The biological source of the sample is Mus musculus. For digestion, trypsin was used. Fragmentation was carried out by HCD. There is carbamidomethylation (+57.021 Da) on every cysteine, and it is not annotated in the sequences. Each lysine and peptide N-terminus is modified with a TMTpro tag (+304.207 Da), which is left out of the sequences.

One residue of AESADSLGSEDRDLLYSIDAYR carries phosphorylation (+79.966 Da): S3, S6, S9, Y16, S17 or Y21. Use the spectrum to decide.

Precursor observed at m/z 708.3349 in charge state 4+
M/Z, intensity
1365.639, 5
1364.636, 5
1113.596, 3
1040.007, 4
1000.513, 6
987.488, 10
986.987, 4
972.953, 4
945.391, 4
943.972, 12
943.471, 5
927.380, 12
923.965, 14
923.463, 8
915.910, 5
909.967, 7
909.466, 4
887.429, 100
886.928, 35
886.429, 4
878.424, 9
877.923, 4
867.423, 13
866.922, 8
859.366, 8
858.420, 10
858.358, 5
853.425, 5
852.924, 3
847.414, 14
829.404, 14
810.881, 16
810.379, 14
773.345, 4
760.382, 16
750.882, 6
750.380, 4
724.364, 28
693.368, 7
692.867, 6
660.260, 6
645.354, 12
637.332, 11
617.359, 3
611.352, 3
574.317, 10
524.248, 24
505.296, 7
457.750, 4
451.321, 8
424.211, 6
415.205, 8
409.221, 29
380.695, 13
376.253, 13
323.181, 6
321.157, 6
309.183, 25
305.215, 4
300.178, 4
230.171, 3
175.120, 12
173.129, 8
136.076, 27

Checked against b5 at 858.358 and y17(2+) at 986.987: S3 fits, no fit for S6. There is a fit between y14(2+) at 858.420, y15(2+) at 886.928 and y16(2+) at 943.471 and S3, and none between y14(2+) at 858.420, y15(2+) at 886.928 and y16(2+) at 943.471 and S9. Agreement with y14(2+) at 858.420, y15(2+) at 886.928 and y7 at 887.429 is found for S3 but not for Y16. S3 bears the modification, and the peptide is AES[Phospho]ADSLGSEDRDLLYSIDAYR.

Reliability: high
Ion assignments:
887.429 → y7
886.928 → y15(2+)
409.221 → y3
724.364 → y6
136.076 → immonium Y
524.248 → y4
760.382 → b5-H3PO4
810.881 → b13-H3PO4(2+) isotope
847.414 → b6-H3PO4
923.965 → b15-H3PO4(2+) isotope
810.379 → b13-H3PO4(2+)
376.253 → b1
867.423 → b14-H3PO4(2+) isotope
645.354 → b4-H3PO4
927.380 → b6-H2O
175.120 → y1
637.332 → y5
574.317 → b3-H3PO4
858.420 → y14(2+)
866.922 → b14-H3PO4(2+)
923.463 → b15-H3PO4(2+)
859.366 → b13(2+)
693.368 → y11(2+) isotope
505.296 → b2
750.882 → y12(2+) isotope
321.157 → y2-NH3
1000.513 → y8
692.867 → y11(2+)
915.910 → b14(2+)
943.471 → y16(2+)
858.358 → b5
750.380 → y12(2+)
945.391 → b6
986.987 → y17(2+)
877.923 → y15-H2O(2+)
305.215 → intact tag
1113.596 → y9